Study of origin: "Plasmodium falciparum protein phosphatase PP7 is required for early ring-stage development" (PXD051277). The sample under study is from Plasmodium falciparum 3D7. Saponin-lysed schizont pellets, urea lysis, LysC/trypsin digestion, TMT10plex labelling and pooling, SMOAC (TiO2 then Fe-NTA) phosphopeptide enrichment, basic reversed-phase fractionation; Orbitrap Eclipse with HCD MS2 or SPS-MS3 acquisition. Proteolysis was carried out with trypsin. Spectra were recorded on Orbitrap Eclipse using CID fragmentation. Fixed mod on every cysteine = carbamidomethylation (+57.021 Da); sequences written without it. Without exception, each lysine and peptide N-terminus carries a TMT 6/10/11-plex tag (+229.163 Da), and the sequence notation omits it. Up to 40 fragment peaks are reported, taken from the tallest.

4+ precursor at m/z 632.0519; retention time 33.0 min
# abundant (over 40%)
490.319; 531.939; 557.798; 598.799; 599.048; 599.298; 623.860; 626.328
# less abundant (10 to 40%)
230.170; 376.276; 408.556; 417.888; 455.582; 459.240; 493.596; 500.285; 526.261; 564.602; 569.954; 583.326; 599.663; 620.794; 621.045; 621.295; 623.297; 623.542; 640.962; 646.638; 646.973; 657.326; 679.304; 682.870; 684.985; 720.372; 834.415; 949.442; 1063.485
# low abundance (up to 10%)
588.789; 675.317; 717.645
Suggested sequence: NDNKS[Phospho]DHINDNDDNK
Chance of being right: 0.99
Modified residues: phosphorylation on S5
Molecular formula: C91[13C]12H165N27[15N]3O41P
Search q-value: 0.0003
Species: Plasmodium falciparum
Precursor neutral mass: 2524.178 Da
Peaks accounted for:
mz,ion
376.276,y1+
490.319,y2+
720.372,y4+
834.415,y5+
949.442,y6+
1063.485,y7+
588.789,y8++
459.240,b2+
675.317,b7++
526.261,b9+++
564.602,b10+++
679.304,b13+++
500.285,b5-H3PO4++
557.798,b6-H3PO4++
626.328,b7-H3PO4++
682.870,b8-H3PO4++
230.170,tag ion